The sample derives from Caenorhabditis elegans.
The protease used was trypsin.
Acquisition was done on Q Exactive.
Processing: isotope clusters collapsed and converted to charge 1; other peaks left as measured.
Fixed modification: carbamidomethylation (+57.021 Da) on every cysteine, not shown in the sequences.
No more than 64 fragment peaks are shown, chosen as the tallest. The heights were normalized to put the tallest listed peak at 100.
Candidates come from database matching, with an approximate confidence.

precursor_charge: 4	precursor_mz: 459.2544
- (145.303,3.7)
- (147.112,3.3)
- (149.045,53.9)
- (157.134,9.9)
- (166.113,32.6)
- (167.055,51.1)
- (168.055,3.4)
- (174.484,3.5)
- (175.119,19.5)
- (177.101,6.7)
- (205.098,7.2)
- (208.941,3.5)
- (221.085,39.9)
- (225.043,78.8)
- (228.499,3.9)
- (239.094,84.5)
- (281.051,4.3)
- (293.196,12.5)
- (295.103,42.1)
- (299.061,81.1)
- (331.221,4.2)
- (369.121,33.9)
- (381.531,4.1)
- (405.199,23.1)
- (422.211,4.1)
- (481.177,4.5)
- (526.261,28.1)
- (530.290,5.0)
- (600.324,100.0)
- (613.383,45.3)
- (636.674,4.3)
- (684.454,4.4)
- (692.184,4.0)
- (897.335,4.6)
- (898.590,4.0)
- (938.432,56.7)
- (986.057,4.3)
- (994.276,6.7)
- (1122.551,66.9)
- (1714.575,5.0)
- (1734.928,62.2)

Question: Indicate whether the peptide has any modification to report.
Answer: None.

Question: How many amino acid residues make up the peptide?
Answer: Number of residues: 15.

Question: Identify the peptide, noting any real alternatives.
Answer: VFRPLVAIEAEYDRR
Estimated probability: 99%
Close rivals: none

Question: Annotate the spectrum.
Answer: 1122.551: y9, 1734.928: y14, 938.432: y7, 613.383: b5, 166.113: y2(2+), 526.261: y8(2+), 405.199: y6(2+), 175.119: y1, 331.221: y2

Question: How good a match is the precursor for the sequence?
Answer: Calculation gives m/z 459.2547, hence an error of -0.7 ppm.

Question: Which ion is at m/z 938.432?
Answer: m/z: 938.432 | Ion: y7 | Description: the last 7 residues (EAEYDRR), charge 1+

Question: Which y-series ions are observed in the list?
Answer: y1, y2, y6, y7, y8, y9 and y14.